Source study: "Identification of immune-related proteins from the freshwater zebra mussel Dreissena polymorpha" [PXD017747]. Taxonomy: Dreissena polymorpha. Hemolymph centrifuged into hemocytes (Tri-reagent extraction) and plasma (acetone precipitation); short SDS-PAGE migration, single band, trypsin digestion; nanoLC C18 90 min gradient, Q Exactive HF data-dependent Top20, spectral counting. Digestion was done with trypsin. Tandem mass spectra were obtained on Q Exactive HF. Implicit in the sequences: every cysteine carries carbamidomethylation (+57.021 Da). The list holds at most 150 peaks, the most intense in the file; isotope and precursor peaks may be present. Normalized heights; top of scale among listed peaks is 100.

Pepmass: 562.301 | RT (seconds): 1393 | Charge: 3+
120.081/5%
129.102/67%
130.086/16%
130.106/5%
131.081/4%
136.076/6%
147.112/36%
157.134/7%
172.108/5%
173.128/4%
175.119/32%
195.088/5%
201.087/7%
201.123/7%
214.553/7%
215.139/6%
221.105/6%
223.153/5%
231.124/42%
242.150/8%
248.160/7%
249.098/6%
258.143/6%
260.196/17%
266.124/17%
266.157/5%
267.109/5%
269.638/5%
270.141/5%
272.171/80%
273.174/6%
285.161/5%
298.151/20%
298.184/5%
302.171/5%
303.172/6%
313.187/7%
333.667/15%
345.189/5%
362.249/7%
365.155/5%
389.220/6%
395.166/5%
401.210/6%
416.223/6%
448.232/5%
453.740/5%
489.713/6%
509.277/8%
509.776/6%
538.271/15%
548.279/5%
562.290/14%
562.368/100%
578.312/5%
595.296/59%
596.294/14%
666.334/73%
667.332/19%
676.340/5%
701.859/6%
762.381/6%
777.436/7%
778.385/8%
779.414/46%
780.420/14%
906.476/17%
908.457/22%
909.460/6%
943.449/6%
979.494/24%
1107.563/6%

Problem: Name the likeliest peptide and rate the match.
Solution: KHQALQAELAGHEPR (confident, 99%)

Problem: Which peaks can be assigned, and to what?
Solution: 175.12 = y1 | 195.09 = int. GH | 201.09 = int. AE | 242.15 = int. LQ | 249.10 = int. HE-H2O | 266.12 = int. HQ | 266.16 = b2 | 267.11 = int. HE | 269.64 = y4++ | 272.17 = y2 | 273.17 = y2 iso1 | 298.15 = y5++ | 313.19 = int. QAL | 333.67 = y6++ | 345.19 = b6-NH3++ | 389.22 = b7++ | 395.17 = int. AGHE | 401.21 = y3 | 448.23 = b4-NH3 | 453.74 = b8++ | 538.27 = y4 | 595.30 = y5 | 596.29 = y5 iso1 | 666.33 = y6 | 667.33 = y6 iso1 | 701.86 = y13-NH3++ | 762.38 = y7-NH3 | 777.44 = b7 | 779.41 = y7 | 780.42 = y7 iso1 | 906.48 = b8 | 908.46 = y8 | 909.46 = y8 iso1 | 979.49 = y9 | 1107.56 = y10

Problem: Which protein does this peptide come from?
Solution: SH3 domain-containing protein (DPMN_194384, A0A9D3XYY4), residues 436 to 450 (other genes whose proteins hold it: 1).